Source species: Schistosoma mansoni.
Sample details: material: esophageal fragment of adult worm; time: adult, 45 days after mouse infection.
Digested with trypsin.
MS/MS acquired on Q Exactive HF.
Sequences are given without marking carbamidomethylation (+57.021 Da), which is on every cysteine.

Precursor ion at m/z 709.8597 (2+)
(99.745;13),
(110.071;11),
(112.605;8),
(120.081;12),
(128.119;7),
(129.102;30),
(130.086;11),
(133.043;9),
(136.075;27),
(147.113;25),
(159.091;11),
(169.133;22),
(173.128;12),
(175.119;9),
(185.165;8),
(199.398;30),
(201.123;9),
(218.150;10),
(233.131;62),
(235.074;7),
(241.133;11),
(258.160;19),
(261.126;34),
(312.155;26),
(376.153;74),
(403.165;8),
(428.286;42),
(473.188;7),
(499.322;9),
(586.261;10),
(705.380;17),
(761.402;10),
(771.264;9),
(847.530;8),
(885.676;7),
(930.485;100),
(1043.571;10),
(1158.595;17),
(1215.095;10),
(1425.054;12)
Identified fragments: 147.113 [y1], 705.380 [y6], 930.485 [y8], 1043.571 [y9], 1158.595 [y10], 261.126 [b2], 376.153 [b3], 129.102 [y1-H2O], 130.086 [y1-NH3], 312.155 [b3-CH4SO], 233.131 [a2], 173.128 [int. SI-CO], 201.123 [int. SI]
Matches:
1. M[Oxidation]IDLPQSIEQTK | 0.90
Mods: oxidation on M1; Precursor mass error: -5.2 ppm; Matched intensity: 55%; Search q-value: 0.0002; Taxon: Schistosoma mansoni; Observed mass: 1417.705 Da